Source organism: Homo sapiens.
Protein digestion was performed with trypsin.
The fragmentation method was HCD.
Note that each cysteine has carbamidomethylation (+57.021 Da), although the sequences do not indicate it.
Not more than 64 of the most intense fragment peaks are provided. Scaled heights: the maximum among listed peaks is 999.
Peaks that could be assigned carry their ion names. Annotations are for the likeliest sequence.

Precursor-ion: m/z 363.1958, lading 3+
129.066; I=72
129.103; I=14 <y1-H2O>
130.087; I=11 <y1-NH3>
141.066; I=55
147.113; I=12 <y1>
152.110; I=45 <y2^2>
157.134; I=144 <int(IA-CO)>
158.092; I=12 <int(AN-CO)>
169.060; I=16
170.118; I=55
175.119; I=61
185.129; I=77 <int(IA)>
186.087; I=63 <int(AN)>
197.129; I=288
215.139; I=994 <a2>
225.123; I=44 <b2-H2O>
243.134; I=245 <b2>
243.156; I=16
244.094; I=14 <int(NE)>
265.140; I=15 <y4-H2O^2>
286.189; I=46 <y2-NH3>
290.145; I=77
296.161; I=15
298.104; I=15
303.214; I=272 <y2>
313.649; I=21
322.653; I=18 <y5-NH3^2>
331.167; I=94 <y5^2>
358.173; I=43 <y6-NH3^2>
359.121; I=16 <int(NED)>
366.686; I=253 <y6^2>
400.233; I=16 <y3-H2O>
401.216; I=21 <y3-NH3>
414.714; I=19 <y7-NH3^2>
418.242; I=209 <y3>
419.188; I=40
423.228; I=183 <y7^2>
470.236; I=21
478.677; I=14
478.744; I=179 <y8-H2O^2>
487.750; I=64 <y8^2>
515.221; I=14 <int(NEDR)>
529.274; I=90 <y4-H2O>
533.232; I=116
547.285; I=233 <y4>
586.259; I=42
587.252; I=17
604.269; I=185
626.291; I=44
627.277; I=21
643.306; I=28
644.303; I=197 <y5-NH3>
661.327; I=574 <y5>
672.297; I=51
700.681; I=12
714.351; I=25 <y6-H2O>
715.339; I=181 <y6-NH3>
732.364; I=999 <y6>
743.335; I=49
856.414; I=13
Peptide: LEIANEDRK
Chance of being right: 0.99
Explained intensity: 80%; Bond coverage: 8 of 8; Source protein: Coiled-coil domain-containing protein 89 (CCDC89, Q8N998); Residues: 300-308; Neutral mass: 1086.566 Da; Stretches of unproven order: none